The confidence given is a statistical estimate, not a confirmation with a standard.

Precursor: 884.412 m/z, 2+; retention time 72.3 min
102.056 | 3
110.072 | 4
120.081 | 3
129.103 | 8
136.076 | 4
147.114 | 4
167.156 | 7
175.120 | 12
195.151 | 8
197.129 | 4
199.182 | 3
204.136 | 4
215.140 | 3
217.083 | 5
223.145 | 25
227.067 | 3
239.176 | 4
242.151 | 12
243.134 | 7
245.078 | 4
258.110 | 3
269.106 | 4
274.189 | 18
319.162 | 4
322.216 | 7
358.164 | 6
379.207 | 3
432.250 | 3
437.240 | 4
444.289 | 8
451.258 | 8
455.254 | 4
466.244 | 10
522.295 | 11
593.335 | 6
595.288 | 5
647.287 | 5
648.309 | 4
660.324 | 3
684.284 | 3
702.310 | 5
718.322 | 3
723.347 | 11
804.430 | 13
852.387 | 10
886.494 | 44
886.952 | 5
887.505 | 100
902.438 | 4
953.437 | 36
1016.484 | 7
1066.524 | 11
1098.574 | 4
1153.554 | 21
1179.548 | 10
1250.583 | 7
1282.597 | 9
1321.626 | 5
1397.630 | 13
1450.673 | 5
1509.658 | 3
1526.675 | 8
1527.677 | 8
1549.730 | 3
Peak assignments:
| m/z | ion |
|---|---|
| 175.120 | y1 |
| 379.207 | y3 |
| 466.244 | y4 |
| 595.288 | y5 |
| 723.347 | y6 |
| 852.387 | y7 |
| 953.437 | y8 |
| 1066.524 | y9 |
| 1153.554 | y10 |
| 1282.597 | y11 |
| 1397.630 | y12 |
| 1526.675 | y13 |
| 242.151 | b3 |
| 684.284 | b7-H2O |
| 358.164 | internal-IED |
| 102.056 | imm. E |
| 120.081 | imm. F |
| 1527.677 | y13 M+1 |
Suggested sequence: GAIEDESITEQESGFR
Chance of being right: 99%
Other possibilities: nothing close
Theoretical neutral mass: 1766.7959 Da
Matched intensity: 31%
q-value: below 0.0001
Taxon: Candida albicans
Precursor neutral mass: 1766.809 Da

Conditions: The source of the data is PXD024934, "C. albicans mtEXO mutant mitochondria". Organism of origin: Candida albicans. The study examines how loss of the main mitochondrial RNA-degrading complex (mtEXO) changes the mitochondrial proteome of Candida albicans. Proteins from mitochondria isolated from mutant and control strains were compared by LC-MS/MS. Sample conditions: material: isolated mitochondria; extract: FASP trypsin digest. Proteins were subjected to digestion with trypsin. MS/MS on LTQ Orbitrap Elite, fragmentation by HCD.